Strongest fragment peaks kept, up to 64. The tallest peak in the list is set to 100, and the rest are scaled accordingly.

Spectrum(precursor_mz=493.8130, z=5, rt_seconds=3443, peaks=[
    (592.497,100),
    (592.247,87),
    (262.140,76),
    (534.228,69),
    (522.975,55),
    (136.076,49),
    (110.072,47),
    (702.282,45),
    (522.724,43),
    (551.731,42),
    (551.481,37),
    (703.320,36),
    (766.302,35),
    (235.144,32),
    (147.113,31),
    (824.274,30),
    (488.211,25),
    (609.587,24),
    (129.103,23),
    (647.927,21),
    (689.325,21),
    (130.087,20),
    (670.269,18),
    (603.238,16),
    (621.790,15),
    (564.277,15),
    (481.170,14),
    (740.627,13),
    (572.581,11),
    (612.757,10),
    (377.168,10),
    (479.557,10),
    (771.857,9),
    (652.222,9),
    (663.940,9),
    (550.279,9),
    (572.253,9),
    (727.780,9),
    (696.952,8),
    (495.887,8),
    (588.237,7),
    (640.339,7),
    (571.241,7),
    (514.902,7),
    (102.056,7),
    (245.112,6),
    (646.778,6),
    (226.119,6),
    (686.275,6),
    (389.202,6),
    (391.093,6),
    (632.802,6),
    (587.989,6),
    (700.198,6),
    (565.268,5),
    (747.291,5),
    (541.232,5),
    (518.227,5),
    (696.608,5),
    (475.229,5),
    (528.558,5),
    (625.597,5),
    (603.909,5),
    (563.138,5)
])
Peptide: VYDTRDDDRTPGLHGDC[Carbamidomethyl]DDDK, 90%
Mods: carbamidomethylation on C17; Formula: C98H149N31O42S; Error: +3.6 ppm; Explained intensity: 35%; Cleavages seen: 8 of 20; From protein: Zinc finger protein-like 1 (ZFPL1, O95159); Residues the ladder does not order: V1-D7, R9-L13, G15-D16, C17-D18
Labelled peaks: 110.072 imm(H), 129.103 y1-H2O, 130.087 y1-NH3, 136.076 imm(Y), 147.113 y1, 235.144 a2, 245.112 y2-NH3, 262.140 y2, 377.168 y3, 391.093 internal DC[Carbamidomethyl]D, 481.170 y8^2, 488.211 internal DTRD, 495.887 y13^3, 534.228 y14^3, 652.222 y5, 824.274 y7

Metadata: Material from Homo sapiens was analysed. Sample details: material: colorectal tissue, microdissected cells (FFPE); clinical group: adenoma. The digest was prepared with trypsin. Fragmentation type: HCD.